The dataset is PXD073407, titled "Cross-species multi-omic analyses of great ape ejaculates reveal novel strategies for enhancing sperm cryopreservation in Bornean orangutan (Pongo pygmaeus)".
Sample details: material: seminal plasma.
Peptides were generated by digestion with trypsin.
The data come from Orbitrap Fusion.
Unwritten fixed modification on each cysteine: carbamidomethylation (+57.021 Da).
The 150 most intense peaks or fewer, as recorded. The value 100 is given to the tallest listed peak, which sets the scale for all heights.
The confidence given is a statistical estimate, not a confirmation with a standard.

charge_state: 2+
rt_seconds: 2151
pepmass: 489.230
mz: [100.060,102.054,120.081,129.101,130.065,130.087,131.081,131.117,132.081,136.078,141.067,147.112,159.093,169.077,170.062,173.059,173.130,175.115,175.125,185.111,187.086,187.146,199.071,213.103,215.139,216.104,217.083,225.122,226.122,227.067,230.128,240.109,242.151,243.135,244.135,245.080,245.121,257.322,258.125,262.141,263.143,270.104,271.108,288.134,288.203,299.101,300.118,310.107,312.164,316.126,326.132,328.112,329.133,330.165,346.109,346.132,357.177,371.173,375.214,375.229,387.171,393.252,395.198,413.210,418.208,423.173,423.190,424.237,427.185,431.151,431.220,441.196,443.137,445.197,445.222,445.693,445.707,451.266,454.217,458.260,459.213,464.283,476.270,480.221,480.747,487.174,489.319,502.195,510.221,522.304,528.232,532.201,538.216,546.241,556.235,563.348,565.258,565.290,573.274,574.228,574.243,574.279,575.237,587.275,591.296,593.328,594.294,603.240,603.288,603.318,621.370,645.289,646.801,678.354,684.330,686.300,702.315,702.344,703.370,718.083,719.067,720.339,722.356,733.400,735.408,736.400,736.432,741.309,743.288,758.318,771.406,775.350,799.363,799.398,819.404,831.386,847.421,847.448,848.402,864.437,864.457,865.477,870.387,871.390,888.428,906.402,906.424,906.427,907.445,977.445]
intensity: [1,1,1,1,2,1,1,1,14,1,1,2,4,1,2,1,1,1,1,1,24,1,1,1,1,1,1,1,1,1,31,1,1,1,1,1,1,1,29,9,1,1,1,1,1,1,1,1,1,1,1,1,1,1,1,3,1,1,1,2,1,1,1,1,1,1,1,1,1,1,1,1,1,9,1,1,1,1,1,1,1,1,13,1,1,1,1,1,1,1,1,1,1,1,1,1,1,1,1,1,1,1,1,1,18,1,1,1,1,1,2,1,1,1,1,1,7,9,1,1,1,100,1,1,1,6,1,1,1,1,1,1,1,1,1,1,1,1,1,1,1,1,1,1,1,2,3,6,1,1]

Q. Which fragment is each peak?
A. y1 at 147.112 | y2 at 262.141 | y3 at 375.229 | y4 at 476.270 | y5 at 591.296 | y6 at 720.339 | y7 at 906.424 | b2 at 258.125 | b3 at 387.171 | b4 at 502.195 | b5 at 603.240 | y1-H2O at 129.101 | y1-NH3 at 130.087 | y4-H2O at 458.260 | y5-NH3 at 574.279 | y6-H2O at 702.344 | y7-H2O at 888.428 | y7-NH3²⁺ at 445.197 | b2-H2O at 240.109 | a2 at 230.128 | parent-H2O²⁺ at 480.221 | int(TL-CO) at 187.146 | int(DT-H2O) at 199.071 | int(TL) at 215.139 | int(DT) at 217.083 | int(DTL) at 330.165 | int(EDTL) at 459.213 | imm(E) at 102.054 | imm(W) at 159.093 | y2 M+1 at 263.143

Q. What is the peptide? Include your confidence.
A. {"AWEDTLDK": "99%"}